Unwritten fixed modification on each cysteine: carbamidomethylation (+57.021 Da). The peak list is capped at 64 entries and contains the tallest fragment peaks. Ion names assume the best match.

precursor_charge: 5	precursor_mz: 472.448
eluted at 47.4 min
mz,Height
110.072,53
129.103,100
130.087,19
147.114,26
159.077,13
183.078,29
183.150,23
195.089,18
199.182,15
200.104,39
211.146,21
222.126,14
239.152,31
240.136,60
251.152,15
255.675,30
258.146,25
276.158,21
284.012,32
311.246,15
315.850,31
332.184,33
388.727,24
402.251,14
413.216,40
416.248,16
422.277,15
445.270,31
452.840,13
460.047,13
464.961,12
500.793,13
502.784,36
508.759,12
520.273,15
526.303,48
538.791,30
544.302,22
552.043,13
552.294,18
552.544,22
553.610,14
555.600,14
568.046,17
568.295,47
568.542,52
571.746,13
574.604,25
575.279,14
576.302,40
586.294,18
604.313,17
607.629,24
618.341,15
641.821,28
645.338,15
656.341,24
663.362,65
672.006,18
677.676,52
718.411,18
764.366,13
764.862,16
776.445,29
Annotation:
129.10  y1-H2O+
663.36  y5+
110.07  imm H
677.68  y17+++
526.30  y4+
413.22  y3+
576.30  y9++
200.10  b2+
502.78  y8++
332.18  y5++
445.27  y7++
315.85  b9+++
538.79  b10++
183.08  b2-NH3+
776.45  y6+
641.82  y10++
147.11  y1+
574.60  y14+++
258.15  y2-H2O+
607.63  y15+++
388.73  y6++
183.15  internal PL-CO
544.30  y9-CH4SO++
211.15  internal PL
276.16  y2+
130.09  y1-NH3+
195.09  internal GH
604.31  b11++
416.25  b8++
764.86  y12++ isotope
618.34  internal PLVGHN
251.15  internal LH
555.60  y13+++
764.37  y12++
Peptide call: AQKPLVGHNMMM(+15.99)DLLHLHEK
Probability: 95%
Calculated mass: 2357.1806 Da; Bond coverage: 17 of 19; Protein: Poly(A)-specific ribonuclease PNLDC1 (PNLDC1, Q8NA58); Observed mass: 2357.204 Da; Order not shown by the fragments: A1-Q2, P4-L5

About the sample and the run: Sample species: Homo sapiens. Digestion enzyme: trypsin. How were the ions fragmented? By HCD.